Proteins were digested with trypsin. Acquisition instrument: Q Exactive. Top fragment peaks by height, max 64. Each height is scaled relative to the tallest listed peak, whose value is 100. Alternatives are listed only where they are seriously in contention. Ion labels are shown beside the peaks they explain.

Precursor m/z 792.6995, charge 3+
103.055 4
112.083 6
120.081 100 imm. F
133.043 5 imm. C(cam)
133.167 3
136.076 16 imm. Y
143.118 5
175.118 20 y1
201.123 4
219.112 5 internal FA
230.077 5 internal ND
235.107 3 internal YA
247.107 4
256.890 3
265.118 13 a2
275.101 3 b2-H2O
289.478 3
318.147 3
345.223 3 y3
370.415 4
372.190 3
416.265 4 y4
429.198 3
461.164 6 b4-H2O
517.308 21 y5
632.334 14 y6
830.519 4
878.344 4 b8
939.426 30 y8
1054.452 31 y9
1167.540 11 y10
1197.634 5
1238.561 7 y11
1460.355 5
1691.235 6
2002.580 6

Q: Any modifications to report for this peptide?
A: Yes, the following: carbamidomethylation on C15.

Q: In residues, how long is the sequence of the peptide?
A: 21 residues.

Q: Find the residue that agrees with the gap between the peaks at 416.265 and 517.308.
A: Peak-to-peak difference 101.043; matches threonine (T), residue mass 101.048.

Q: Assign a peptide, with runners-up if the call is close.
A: EYADINDGIFALDFC(cam)DTAGIR - 0.99

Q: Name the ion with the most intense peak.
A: m/z 120.081 = imm. F; the immonium ion of phenylalanine.

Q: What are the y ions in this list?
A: y1, y3, y4, y5, y6, y8, y9, y10 and y11.